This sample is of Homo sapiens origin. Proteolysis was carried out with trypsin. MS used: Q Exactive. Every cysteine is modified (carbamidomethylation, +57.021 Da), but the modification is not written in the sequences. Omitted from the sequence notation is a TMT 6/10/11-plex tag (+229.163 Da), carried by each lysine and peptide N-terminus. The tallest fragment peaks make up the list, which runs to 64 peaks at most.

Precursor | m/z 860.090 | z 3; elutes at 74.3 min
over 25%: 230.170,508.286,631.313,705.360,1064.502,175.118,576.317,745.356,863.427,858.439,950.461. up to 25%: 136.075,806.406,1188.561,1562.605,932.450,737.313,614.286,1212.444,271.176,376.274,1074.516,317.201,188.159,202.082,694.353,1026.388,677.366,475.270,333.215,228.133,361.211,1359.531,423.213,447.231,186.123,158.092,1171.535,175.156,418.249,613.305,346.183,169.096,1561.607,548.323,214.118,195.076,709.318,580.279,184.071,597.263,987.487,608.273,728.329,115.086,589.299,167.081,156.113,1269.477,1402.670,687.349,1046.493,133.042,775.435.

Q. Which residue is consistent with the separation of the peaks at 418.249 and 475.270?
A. For a gap of 57.021, the match is glycine (G), with residue mass 57.021.

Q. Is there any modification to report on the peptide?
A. Modifications to report: none.

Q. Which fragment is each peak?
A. y1 +R = 175.12; y3 +GN = 346.18; y4 +T = 447.23; y6 +PS = 631.31; y7 +N = 745.36; y8 +L = 858.44; y9 +E = 987.49; y10 +S = 1074.52; y11 +N = 1188.56; b1 +S = 317.20; b2 +T = 418.25; b3 +G = 475.27; b4 +T = 576.32; b5 +E = 705.36; b6 +T = 806.41; b7 +G = 863.43; b8 +S = 950.46; b9 +N = 1064.50; y1-NH3 = 158.09; y6-H2O = 613.31; y6-NH3 = 614.29; y7-NH3 = 728.33; y11-NH3 = 1171.54; b5-H2O = 687.35; b8-H2O = 932.45; b9-H2O = 1046.49; a4 = 548.32; a5 = 677.37; int(SN-H2O) = 184.07; int(NV-CO) = 186.12; int(SN) = 202.08; int(NV) = 214.12; int(NI) = 228.13; intact tag = 230.17

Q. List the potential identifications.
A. STGTETGSNINVNSELNPSTGNR, confident

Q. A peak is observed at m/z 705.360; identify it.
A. At m/z 705.360 the ion is b5, which denotes the first 5 residues (STGTE), charge 1+.

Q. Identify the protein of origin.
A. Sister chromatid cohesion protein PDS5 homolog A (PDS5A, Q29RF7), residues 1159 to 1181.

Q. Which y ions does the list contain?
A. y1, y3, y4, y6, y7, y8, y9, y10 and y11.